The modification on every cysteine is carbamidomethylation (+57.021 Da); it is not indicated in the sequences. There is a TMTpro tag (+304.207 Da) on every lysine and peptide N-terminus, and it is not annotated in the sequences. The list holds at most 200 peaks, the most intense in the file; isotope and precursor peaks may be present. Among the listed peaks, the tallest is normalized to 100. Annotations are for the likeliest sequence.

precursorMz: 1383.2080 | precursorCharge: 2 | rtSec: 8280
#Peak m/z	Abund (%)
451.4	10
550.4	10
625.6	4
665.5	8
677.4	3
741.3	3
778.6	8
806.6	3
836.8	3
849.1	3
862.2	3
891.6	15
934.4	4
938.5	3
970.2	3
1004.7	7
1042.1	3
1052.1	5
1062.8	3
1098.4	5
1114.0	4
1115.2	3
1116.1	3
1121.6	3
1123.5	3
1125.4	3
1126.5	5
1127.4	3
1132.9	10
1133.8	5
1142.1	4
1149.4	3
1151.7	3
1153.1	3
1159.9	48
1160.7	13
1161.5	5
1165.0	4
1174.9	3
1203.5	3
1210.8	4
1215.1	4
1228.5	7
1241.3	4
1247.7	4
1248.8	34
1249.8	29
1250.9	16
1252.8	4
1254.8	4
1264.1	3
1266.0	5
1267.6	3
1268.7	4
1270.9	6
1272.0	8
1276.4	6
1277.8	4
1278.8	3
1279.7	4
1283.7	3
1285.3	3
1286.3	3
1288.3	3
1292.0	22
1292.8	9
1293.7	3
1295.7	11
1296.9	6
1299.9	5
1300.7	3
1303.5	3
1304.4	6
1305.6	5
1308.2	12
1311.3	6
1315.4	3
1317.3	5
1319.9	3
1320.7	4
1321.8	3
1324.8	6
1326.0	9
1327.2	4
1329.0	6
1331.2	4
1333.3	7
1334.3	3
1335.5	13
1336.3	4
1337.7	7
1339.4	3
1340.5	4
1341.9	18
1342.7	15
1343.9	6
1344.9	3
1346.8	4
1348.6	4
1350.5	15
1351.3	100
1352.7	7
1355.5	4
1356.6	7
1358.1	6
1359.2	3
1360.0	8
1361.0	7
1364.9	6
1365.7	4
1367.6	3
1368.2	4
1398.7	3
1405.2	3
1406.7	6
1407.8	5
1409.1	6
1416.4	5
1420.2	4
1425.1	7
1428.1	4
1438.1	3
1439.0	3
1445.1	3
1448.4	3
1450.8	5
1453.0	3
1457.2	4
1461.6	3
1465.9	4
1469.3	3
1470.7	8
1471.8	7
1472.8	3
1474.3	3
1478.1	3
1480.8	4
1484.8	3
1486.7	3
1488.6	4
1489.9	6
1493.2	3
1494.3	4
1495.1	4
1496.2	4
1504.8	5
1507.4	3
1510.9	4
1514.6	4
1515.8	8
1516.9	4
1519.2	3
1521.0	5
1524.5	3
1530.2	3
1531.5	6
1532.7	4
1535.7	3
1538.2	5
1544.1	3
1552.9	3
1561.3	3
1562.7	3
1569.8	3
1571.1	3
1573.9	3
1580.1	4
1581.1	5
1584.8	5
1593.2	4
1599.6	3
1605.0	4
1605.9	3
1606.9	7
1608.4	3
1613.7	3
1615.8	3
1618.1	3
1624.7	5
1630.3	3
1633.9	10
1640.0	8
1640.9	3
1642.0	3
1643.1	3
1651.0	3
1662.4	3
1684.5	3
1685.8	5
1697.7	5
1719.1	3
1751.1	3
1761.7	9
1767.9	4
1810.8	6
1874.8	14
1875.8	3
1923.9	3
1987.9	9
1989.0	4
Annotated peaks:
  891.6 y5
  1874.8 b12
  1295.7 y8
  1633.9 b10
  550.4 y2
  1132.9 y7
  451.4 y1
  1761.7 b11
  1987.9 b13
  778.6 y4
  1640.0 y11
  665.5 y3
  1470.7 b9
  1004.7 y6
  1471.8 b9 isotope
  1296.9 y8 isotope
  1133.8 y7 isotope
  1126.5 b6
  1767.9 y12
  1989.0 b13 isotope
  1875.8 b12 isotope
  1127.4 b6 isotope
  1615.8 b10-18
  1552.9 y10
  1640.9 y11 isotope
  741.3 b3
Call: CEM[Oxidation]EQQSQEYQILLDVK - 0.99
Modifications: oxidation on M3
Formula: C106[13C]14H195N25[15N]4O40S2
Calculated monoisotopic mass: 2764.3909 Da
Share of listed intensity explained: 16%
Cleavages seen: 12 of 16
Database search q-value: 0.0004
Protein match: Keratin, type I cytoskeletal 16 (KRT16, P08779)
Residues: 391-407

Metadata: The sample under study is from Homo sapiens. Experimental condition: strain: HEK293A; material: cells; extract: streptavidin pulldown of biotinylated proteins; multiplexed conditions: Galphaq(Q209L)-TurboID, Galphaq(wild type)-TurboID, TurboID-CaaX control. For digestion, trypsin was used. MS/MS on Orbitrap Fusion, fragmentation by CID. MS2 resolution: low (0.5 m/z tolerance).